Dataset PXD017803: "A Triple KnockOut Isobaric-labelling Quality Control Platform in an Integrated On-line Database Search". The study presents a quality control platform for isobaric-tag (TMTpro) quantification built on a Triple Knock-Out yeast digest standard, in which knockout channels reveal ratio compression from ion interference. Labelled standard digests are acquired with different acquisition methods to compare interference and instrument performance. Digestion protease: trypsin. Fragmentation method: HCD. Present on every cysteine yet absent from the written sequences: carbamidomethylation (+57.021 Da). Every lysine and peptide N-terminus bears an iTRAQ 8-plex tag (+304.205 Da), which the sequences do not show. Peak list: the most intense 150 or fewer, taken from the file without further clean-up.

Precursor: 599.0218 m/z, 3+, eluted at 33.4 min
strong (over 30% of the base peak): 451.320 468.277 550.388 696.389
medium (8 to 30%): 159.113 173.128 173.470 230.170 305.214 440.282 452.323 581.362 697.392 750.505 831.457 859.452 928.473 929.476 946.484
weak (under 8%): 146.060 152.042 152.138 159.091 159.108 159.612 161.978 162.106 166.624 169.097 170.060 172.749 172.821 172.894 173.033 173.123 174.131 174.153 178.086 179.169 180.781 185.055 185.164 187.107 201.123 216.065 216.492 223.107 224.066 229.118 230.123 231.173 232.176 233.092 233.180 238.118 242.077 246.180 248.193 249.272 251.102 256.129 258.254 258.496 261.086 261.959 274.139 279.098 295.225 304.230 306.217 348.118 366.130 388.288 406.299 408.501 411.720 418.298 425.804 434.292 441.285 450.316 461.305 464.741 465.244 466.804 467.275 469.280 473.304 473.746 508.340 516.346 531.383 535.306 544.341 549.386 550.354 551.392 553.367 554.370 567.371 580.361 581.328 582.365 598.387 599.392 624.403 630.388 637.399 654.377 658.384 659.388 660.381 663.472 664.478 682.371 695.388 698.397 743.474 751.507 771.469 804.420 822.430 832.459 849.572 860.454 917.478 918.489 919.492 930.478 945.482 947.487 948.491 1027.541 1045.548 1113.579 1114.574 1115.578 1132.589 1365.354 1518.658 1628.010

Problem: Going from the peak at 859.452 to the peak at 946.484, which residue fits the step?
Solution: A difference of 87.032 is observed; it matches serine (S), residue mass 87.032.

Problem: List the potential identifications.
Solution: YLDYSVSLVK - 99%

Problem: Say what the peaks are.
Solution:
mz,ion
451.320,y1
550.388,y2
663.472,y3
750.505,y4
849.572,y5
468.277,b1
581.362,b2
696.389,b3
859.452,b4
946.484,b5
1045.548,b6
1132.589,b7
434.292,y1-NH3
928.473,b5-H2O
1027.541,b6-H2O
1114.574,b7-H2O
440.282,a1
553.367,a2
831.457,a4
918.489,a5
159.113,internal SV-CO
169.097,internal SV-H2O
173.128,internal SL-CO
187.107,internal SV
201.123,internal SL
223.107,internal YS-CO
229.118,internal LD
233.092,internal YS-H2O
251.102,internal YS
256.129,internal SVS-H2O
274.139,internal SVS
279.098,internal DY
348.118,internal DYS-H2O
366.130,internal DYS
305.214,cleaved tag
174.131,internal SL-CO iso1
230.123,internal LD iso1
306.217,cleaved tag iso1
441.285,a1 iso1
452.323,y1 iso1
469.280,b1 iso1
551.392,y2 iso1
554.370,a2 iso1
582.365,b2 iso1
664.478,y3 iso1
697.392,b3 iso1
698.397,b3 iso2
751.507,y4 iso1
832.459,a4 iso1
860.454,b4 iso1
919.492,a5 iso1
929.476,b5-H2O iso1
930.478,b5-H2O iso2
947.487,b5 iso1
948.491,b5 iso2
1115.578,b7-H2O iso1

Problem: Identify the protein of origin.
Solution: Triosephosphate isomerase (TPI1, P00942), residues 46 to 55.